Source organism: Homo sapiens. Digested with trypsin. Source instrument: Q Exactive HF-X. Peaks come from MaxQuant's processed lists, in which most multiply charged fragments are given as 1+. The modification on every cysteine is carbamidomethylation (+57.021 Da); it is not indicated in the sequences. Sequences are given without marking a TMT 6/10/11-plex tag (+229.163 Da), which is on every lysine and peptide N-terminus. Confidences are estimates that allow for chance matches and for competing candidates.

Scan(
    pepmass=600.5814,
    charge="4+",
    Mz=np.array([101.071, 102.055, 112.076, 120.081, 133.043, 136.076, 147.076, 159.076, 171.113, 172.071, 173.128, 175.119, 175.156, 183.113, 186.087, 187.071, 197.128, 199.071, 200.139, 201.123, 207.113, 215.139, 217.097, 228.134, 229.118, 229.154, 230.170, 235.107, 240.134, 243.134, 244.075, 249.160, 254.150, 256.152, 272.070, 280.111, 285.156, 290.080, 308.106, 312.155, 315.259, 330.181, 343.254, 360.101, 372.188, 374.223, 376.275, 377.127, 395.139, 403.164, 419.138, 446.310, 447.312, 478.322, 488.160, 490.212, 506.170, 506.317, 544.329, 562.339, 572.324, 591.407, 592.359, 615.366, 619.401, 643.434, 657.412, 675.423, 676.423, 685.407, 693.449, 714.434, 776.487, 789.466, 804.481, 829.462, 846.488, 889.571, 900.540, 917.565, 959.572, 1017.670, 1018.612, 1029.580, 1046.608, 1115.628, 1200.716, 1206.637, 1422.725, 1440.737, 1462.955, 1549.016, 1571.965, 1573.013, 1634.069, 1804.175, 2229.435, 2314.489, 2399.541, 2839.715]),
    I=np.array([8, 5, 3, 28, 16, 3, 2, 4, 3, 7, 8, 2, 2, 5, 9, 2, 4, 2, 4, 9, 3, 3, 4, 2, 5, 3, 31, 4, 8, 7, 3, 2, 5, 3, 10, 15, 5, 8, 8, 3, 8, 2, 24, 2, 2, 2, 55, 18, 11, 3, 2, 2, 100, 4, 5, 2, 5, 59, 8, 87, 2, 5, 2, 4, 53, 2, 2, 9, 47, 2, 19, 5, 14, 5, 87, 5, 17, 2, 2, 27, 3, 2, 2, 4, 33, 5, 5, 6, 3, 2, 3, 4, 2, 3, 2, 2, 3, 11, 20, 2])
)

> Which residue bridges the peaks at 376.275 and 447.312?
Gap of 71.037 observed, consistent with residue mass 71.037 for alanine (A).

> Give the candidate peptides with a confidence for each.
1. IYLGQLECFSLGNLDAK [99%]

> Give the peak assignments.
imm(Q) at 101.07, imm(E) at 102.06, imm(F) at 120.08, imm(C(cam)) at 133.04, imm(Y) at 136.08, int(DA-CO) at 159.08, int(LG) at 171.11, int(GN) at 172.07, int(SL-CO) at 173.13, int(SL-H2O) at 183.11, int(GQ) at 186.09, int(DA) at 187.07, int(NL-CO) at 200.14, int(SL) at 201.12, int(FS-CO) at 207.11, int(LE-CO) at 215.14, int(FS-H2O) at 217.10, int(NL) at 228.13, int(LD) at 229.12, whole tag at 230.17, int(FS) at 235.11, int(LE) at 243.13, int(EC-H2O) at 272.07, int(CF-CO) at 280.11, int(LGN) at 285.16, int(EC) at 290.08, int(CF) at 308.11, a1 at 315.26, b1 at 343.25, int(SLGN) at 372.19, y1 at 376.28, int(CFS-H2O) at 377.13, int(CFS) at 395.14, int(LEC) at 403.16, y2 at 447.31, a2 at 478.32, b2 at 506.32, y3-H2O at 544.33, y3 at 562.34, a3 at 591.41, b3 at 619.40, y4-H2O at 657.41, y4 at 675.42, b4 at 676.42, a5 at 776.49, y5 at 789.47, b5 at 804.48, y6-NH3 at 829.46, y6 at 846.49, a6 at 889.57, b6-NH3 at 900.54, b6 at 917.57, y7 at 959.57, a7 at 1018.61, b7-NH3 at 1029.58, b7 at 1046.61, b8 at 1206.64, b10-H2O at 1422.73, b10 at 1440.74